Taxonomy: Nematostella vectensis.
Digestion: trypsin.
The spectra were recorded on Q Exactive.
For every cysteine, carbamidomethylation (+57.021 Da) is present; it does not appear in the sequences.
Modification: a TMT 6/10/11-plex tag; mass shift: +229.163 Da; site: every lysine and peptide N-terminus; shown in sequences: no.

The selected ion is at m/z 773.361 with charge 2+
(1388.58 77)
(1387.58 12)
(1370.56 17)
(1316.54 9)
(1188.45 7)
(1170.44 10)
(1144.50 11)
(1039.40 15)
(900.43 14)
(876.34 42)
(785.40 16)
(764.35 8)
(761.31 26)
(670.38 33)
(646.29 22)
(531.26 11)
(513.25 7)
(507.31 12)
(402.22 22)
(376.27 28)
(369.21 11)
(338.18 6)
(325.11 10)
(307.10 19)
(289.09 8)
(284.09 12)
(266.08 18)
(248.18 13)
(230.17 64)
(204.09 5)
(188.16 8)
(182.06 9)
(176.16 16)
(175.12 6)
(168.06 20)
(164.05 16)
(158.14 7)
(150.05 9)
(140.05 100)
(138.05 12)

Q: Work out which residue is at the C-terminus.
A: K = lysine.

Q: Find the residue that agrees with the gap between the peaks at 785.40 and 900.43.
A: The residue matching the gap of 115.03 is aspartate (D), residue mass 115.03.

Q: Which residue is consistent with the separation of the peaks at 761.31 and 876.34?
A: Spacing 115.03 -> aspartate (D), residue mass 115.03.

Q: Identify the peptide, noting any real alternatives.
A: GDEDDDYMK
P(correct): 99%

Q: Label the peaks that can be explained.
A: 230.17 = whole tag, 876.34 = b(6), 670.38 = y(3), 376.27 = y(1), 761.31 = b(5), 402.22 = b(2), 646.29 = b(4), 785.40 = y(4), 1039.40 = b(7), 900.43 = y(5), 507.31 = y(2), 1144.50 = y(7), 531.26 = b(3), 1170.44 = b(8), 764.35 = p-H2O++, 513.25 = b(3)-H2O